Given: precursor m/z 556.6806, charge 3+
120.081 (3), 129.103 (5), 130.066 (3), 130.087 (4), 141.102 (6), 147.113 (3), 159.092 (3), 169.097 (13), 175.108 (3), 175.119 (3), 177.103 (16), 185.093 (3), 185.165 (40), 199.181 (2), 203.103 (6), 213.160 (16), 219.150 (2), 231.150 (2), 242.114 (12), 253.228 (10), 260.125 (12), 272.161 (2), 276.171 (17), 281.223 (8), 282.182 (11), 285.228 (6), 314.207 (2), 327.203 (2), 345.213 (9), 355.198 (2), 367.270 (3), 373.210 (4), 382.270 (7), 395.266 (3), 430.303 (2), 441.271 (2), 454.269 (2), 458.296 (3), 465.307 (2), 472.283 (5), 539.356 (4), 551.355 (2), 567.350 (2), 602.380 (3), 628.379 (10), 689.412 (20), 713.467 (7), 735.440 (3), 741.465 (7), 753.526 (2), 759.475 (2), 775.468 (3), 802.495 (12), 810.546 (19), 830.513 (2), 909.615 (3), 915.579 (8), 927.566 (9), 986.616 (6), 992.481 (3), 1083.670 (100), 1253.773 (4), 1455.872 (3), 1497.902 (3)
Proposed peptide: VLTTGLPALISWIKR
Est. probability: 0.99
Elemental formula: C79H134N20O19
Theoretical neutral mass: 1667.0134 Da
Protein match: Melittin (MELT, P01501)
Protein positions: 51-65
Order not shown by the fragments: V1-L2, G5-L6, W12-K14
What each peak is:
| m/z | ion |
|---|---|
| 141.102 | internal PA-CO |
| 159.092 | imm. W |
| 169.097 | internal PA |
| 175.108 | internal TT-CO |
| 175.119 | y1 |
| 185.093 | internal TT-H2O |
| 185.165 | a2 |
| 203.103 | internal TT |
| 213.160 | b2 |
| 242.114 | internal TTG-H2O |
| 260.125 | internal TTG |
| 272.161 | internal TGL |
| 282.182 | internal LPA |
| 314.207 | b3 |
| 373.210 | internal LTTG |
| 395.266 | internal LPAL |
| 454.269 | b5-H2O |
| 458.296 | y7²⁺ |
| 567.350 | b6-H2O |
| 602.380 | y4 |
| 689.412 | y5 |
| 735.440 | b8-H2O |
| 802.495 | y6 |
| 915.579 | y7 |
| 986.616 | y8 |
| 1083.670 | y9 |
| 1253.773 | y11 |
| 1455.872 | y13 |

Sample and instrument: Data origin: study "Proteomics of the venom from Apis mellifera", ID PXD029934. Taxon: Apis mellifera. Sample details: material: crude venom. The sample was digested using trypsin. Instrument = Q Exactive HF-X.